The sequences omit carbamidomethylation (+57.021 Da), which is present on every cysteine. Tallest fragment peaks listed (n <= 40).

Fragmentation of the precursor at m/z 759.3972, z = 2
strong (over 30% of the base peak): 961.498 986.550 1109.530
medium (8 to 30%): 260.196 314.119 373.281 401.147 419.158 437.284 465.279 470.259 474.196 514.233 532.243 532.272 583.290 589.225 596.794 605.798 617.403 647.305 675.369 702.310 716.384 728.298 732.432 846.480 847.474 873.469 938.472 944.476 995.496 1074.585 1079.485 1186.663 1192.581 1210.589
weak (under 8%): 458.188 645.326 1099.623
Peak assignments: 532.272: y4 | 647.305: y5 | 873.469: y7 | 986.550: y8 | 1099.623: y9 | 1186.663: y10 | 419.158: b4 | 532.243: b5 | 645.326: b6 | 314.119: b3-H2O | 401.147: b4-H2O | 514.233: b5-H2O
Top hit: SPM(ox)SIIILDDIER (confidence 99%)
Modified residues: oxidation on M3 | Elemental formula: C65H112N16O23S | Mass error: -0.6 ppm | Backbone bonds with an ion: 6 of 12 | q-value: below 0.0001 | Observed mass: 1516.780 Da | Residues the ladder does not order: S1-M3, D10-R13

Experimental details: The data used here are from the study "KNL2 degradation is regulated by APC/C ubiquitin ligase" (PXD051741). The sample is from Arabidopsis thaliana. GS-tagged KNL2 was affinity-purified on IgG magnetic beads from PSB-D cell extracts, separated by SDS-PAGE, and the gel lanes were sliced and digested in-gel with trypsin. Peptides were run on a C18 nanoLC coupled to a maXis plus UHR-QTOF with DDA and CID. Sample conditions: extract: IgG bead affinity purification, in-gel tryptic digest. Protein digestion was performed with trypsin. Run on maXis.